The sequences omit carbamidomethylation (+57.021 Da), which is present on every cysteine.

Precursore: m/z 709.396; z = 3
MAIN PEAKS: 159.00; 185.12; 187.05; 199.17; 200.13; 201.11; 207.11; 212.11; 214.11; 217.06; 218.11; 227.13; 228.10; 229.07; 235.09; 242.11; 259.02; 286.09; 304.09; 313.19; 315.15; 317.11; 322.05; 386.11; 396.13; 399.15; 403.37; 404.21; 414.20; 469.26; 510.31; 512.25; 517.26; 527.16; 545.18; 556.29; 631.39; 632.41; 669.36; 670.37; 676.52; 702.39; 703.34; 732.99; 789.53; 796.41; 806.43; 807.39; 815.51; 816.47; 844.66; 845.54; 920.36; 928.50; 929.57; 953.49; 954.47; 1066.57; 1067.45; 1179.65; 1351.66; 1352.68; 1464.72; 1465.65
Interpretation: FSSVQLLGDLLFHISGVTGK(+8) (confidence 0.99)
PTMs: a heavy SILAC label on K20
Explained intensity: 46%
Measured neutral mass: 2125.166 Da
Matched peaks: y8 806.43, b3-H2O 304.09, y9 953.49, y6 556.29, y14^2+ 732.99, y3 313.19, b2-H2O 217.06, a2 207.11, y13^2+ 676.52, y13 1351.66, y2 212.11, y7 669.36, y15^2+ 789.53, y18^3+ 631.39, y13 M+1 1352.68, y10 1066.57, y9 M+1 954.47, b2 235.09, y8 M+1 807.39, y14 1464.72, y5 469.26, y14 M+1 1465.65, y11 1179.65, y7 M+1 670.37, b3 322.05

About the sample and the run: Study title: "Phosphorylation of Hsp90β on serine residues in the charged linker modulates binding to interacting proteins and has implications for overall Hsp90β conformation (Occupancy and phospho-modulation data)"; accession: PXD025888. The sample originates from Homo sapiens. Instrument: Orbitrap Fusion. MS2 resolution: low (0.5 m/z tolerance).